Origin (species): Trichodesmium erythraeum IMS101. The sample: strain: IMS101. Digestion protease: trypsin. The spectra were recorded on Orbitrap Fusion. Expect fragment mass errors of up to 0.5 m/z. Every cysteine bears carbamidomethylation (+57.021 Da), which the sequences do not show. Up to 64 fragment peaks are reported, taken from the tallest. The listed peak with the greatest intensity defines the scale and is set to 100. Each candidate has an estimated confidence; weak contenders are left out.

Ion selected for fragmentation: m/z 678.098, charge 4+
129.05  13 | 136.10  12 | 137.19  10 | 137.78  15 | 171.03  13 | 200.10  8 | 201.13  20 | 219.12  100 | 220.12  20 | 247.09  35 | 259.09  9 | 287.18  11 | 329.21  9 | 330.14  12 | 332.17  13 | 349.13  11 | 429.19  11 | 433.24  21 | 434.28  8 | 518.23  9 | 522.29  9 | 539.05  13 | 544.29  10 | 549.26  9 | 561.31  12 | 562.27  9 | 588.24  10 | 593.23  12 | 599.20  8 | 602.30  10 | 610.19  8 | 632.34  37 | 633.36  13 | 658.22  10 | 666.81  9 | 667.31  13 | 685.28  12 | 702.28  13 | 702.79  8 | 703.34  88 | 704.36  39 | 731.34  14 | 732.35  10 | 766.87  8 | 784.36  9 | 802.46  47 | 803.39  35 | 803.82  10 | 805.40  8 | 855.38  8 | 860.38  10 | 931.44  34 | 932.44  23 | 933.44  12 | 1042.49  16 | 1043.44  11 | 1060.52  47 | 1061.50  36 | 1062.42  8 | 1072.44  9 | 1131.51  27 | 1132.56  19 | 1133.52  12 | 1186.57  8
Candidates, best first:
#1 FVLGEGLEKQESNFAEEVAAQTGKK | 0.99
Intensity explained: 58%
Cleavages seen: 10 of 24
Protein match: Elongation factor Ts (tsf, Q116Q3)
Location: 195-219
Explained peaks: 129.05 -> y_1-H2O; 219.12 -> a_2; 247.09 -> b_2; 332.17 -> y_3; 433.24 -> y_4; 434.28 -> y_4 iso1; 518.23 -> a_5; 544.29 -> y_5-NH3; 561.31 -> y_5; 632.34 -> y_6; 633.36 -> y_6 iso1; 703.34 -> y_7; 704.36 -> y_7 iso1; 784.36 -> y_8-H2O or y_22+++; 802.46 -> y_8; 931.44 -> y_9; 932.44 -> y_9 iso1; 1042.49 -> y_10-H2O; 1060.52 -> y_10; 1061.50 -> y_10 iso1; 1131.51 -> y_11; 1132.56 -> y_11 iso1